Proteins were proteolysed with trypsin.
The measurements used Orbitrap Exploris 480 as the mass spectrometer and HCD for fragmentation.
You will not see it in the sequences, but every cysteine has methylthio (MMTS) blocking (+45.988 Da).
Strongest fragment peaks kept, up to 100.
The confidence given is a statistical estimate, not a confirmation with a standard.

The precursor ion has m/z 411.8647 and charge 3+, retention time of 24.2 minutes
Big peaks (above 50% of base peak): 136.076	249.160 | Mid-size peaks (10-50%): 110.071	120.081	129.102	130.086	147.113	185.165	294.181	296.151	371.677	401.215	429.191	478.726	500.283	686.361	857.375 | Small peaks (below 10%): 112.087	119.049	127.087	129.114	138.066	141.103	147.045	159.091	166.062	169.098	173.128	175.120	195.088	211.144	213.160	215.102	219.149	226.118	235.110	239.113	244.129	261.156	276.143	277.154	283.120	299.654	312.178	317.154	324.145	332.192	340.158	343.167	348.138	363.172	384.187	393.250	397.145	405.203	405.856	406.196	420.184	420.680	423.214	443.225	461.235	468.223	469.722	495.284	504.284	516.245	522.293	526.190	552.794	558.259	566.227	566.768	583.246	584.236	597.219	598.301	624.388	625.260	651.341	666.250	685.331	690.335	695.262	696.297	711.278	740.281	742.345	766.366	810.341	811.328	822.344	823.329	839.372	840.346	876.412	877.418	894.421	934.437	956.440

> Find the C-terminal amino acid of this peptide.
Lysine (K).

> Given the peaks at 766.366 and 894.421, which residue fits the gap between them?
Here the gap is 128.055, a match for glutamine (Q) with its residue mass of 128.059.

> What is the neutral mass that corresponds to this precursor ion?
1232.572 Da, i.e. (m/z − 1.00728) × 3.

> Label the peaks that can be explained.
  147.113 y1 +K
  294.181 y2 +F
  393.250 y3 +V
  522.293 y4 +E
  651.341 y5 +E
  766.366 y6 +D
  894.421 y7 +Q
  516.245 y8(2+) +H
  566.768 y9(2+) +T
  340.158 b3 +TTH
  468.223 b4 +Q
  583.246 b5 +D
  129.102 y1-H2O
  130.086 y1-NH3
  277.154 y2-NH3
  504.284 y4-H2O
  876.412 y7-H2O
  558.259 y9-NH3(2+)
  566.227 b5-NH3
  283.120 b5-H2O(2+)
  695.262 b6-NH3
  348.138 b6-NH3(2+)
  823.329 b7-H2O
  405.856 p-H2O(3+)
  110.071 H immonium
  120.081 F immonium

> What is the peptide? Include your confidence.
#1 TTHQDEEVFK	99%

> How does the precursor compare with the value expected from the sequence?
Error in ppm: +4.0 (calculated m/z 411.8631).

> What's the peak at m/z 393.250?
The m/z 393.250 peak is y3, meaning the last 3 residues (VFK), charge 1+.

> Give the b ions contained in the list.
b3, b4 and b5.